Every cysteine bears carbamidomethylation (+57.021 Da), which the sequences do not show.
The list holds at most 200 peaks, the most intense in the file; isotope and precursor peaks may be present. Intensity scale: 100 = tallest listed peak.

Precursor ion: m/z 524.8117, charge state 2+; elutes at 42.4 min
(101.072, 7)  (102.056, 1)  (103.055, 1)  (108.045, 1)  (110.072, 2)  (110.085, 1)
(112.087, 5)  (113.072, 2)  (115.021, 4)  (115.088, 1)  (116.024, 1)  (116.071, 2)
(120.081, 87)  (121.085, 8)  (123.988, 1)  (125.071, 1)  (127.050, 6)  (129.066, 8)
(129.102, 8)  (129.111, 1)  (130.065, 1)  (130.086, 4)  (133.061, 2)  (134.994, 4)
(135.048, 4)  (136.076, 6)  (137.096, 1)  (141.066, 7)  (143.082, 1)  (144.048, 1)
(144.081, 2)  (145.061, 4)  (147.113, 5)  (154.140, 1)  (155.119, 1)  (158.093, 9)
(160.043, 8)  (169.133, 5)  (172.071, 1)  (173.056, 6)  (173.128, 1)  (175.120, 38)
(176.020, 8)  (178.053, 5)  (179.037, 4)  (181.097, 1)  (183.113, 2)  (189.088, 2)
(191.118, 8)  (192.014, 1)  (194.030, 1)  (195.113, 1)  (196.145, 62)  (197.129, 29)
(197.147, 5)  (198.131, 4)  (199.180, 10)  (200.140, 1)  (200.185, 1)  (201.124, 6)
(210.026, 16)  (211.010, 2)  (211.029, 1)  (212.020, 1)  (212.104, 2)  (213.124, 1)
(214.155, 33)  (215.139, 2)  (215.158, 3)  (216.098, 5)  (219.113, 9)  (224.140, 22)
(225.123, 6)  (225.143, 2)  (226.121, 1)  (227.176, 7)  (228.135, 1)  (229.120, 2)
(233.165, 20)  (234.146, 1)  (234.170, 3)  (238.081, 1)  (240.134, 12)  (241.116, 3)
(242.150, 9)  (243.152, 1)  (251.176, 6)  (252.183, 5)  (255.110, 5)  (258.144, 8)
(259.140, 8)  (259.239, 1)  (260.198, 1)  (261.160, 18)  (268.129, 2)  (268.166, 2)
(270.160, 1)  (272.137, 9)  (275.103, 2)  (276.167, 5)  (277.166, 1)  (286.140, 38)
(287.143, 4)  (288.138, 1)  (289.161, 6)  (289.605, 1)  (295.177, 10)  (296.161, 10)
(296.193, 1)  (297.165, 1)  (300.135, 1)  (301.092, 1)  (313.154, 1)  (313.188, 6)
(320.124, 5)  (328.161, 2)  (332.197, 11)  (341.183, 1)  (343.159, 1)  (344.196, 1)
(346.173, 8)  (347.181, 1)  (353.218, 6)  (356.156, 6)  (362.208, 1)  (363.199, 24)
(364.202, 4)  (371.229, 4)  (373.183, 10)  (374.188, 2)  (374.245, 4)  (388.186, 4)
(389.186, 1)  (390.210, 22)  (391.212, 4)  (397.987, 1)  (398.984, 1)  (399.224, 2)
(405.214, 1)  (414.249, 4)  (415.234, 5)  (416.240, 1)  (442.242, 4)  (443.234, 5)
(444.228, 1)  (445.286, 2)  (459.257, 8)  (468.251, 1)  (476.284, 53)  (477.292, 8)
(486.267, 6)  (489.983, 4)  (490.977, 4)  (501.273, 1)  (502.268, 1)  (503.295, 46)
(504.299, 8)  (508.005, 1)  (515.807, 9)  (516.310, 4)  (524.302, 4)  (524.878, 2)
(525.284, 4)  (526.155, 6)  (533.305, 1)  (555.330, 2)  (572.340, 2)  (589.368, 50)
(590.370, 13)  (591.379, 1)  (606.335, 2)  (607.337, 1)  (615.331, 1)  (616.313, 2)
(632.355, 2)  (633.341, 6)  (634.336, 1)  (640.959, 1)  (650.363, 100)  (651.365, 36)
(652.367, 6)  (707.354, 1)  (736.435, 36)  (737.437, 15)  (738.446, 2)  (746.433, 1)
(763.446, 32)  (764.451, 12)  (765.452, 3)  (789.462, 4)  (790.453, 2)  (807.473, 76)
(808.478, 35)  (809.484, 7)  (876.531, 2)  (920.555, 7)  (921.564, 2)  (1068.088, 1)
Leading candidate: QLAFLLSTR - 99%
Mods: none
Theoretical neutral mass: 1047.6077 Da
Matched intensity: 49%
Protein: Uncharacterized protein C3orf22 (C3orf22, Q8N5N4)
Protein positions: 113-121
Taxon: Homo sapiens
Order taken from the database: none
Peaks accounted for:
120.081	immonium F
807.473	y7
476.284	y4
589.368	y5
175.120	y1
736.435	y6
808.478	y7+i
214.155	a2
363.199	y3
224.140	b2-H2O
233.165	internal-FL-CO
261.160	internal-FL
737.437	y6+i
590.370	y5+i
332.197	internal-LAF
199.180	internal-LL-CO
295.177	b3-H2O
296.161	b3-NH3
158.093	y1-NH3
242.150	b2
219.113	internal-AF
515.807	prec-H2O²⁺
191.118	internal-AF-CO
259.140	y2-NH3
346.173	y3-NH3
459.257	y4-NH3
121.085	immonium F+i
809.484	y7+2i
920.555	y8
227.176	internal-LL
101.072	a1
313.188	b3
225.123	b2-NH3
201.124	internal-LS
276.167	y2
112.087	immonium R-NH3
443.234	b4-NH3
442.242	b4-H2O
374.245	internal-FLL
516.310	prec-H2O²⁺+i
789.462	y7-H2O
364.202	y3+i
215.158	a2+i
234.170	internal-FL-CO+i
189.088	internal-ST
738.446	y6+2i
572.340	y5-NH3
921.564	y8+i
555.330	b5-H2O
183.113	internal-LS-H2O
225.143	b2-H2O+i
790.453	y7-NH3
297.165	b3-NH3+i
200.185	internal-LL-CO+i
173.128	internal-LS-CO
243.152	b2+i

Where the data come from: The sample derives from Homo sapiens. Conditions of this sample: material: ejaculated spermatozoa. Peptides were generated by digestion with trypsin. Fragmentation was carried out by HCD.